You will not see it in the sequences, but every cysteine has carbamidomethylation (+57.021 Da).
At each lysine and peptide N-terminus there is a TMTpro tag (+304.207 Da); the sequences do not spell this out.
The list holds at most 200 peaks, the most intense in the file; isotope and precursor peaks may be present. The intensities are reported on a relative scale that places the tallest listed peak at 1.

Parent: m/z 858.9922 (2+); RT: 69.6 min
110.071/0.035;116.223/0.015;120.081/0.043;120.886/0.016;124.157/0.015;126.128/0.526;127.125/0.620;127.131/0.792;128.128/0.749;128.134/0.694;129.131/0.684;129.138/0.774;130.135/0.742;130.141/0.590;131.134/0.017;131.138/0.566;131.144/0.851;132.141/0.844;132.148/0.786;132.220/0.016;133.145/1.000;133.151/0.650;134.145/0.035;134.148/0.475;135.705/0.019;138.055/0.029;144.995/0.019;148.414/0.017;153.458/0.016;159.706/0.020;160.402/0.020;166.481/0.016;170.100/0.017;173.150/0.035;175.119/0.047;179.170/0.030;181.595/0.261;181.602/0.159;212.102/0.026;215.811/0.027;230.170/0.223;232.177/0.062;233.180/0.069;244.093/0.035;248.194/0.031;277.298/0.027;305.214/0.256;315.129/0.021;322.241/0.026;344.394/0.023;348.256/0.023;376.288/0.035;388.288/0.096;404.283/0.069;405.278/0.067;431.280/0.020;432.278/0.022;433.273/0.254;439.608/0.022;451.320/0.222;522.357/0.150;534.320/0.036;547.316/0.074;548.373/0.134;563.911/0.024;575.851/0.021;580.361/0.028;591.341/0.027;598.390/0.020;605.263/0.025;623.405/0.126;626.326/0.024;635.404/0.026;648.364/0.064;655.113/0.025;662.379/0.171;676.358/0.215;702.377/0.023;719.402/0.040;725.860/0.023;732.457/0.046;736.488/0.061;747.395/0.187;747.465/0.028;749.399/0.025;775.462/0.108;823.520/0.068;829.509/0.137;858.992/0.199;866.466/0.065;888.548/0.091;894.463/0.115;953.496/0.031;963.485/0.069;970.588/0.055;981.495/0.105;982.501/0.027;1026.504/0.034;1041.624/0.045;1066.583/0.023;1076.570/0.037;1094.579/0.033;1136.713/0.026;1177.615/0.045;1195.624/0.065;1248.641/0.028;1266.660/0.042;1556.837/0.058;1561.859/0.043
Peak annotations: [(133.145, "reporter ion"), (131.144, "reporter ion"), (132.141, "reporter ion"), (127.131, "reporter ion"), (132.148, "reporter ion"), (129.138, "reporter ion"), (128.128, "reporter ion"), (130.135, "reporter ion"), (128.134, "reporter ion"), (129.131, "reporter ion"), (133.151, "reporter ion"), (127.125, "reporter ion"), (130.141, "reporter ion"), (131.138, "reporter ion"), (126.128, "reporter ion"), (134.148, "reporter ion"), (305.214, "tag ion"), (433.273, "b1"), (451.320, "y1"), (676.358, "b3"), (858.992, "p^2+"), (747.395, "b4"), (522.357, "y2"), (623.405, "y3"), (894.463, "b5"), (981.495, "b6"), (547.316, "b2"), (963.485, "b6-H2O"), (823.520, "y5"), (405.278, "a1"), (1195.624, "b8"), (866.466, "a5"), (648.364, "a3"), (736.488, "y4"), (970.588, "y6"), (1041.624, "y7"), (1177.615, "b8-H2O"), (120.081, "immonium F"), (1266.660, "b9"), (719.402, "a4"), (1076.570, "b7-H2O"), (134.145, "reporter ion"), (1094.579, "b7"), (953.496, "a6"), (982.501, "b6 M+1"), (1066.583, "a7"), (315.129, "NEA internal"), (131.134, "reporter ion")]
Proposed sequence: QNEAFSLTAK
Match confidence: 0.99
Not ruled out: none
Modifications: only the fixed ones | Calculated monoisotopic mass: 1715.9703 Da | Bonds covered: 9 of 9 | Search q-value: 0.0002 | Protein: Complement C3 (C3, P01027) | Residues: 1326-1335 | Neutral mass: 1715.970 Da

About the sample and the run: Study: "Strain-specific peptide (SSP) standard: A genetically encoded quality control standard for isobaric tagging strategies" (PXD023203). Organism: Mus musculus. Experimental condition: material: liver; mixed channels: liver from 8 mouse strains (129S1/SvImJ, A/J, C57BL/6J, CAST/EiJ, NOD/ShiLtJ, NZO/HlLtJ, PWK/PhJ, WSB/EiJ). Protease: trypsin. Fragmentation was carried out by HCD, with Orbitrap Eclipse as the instrument.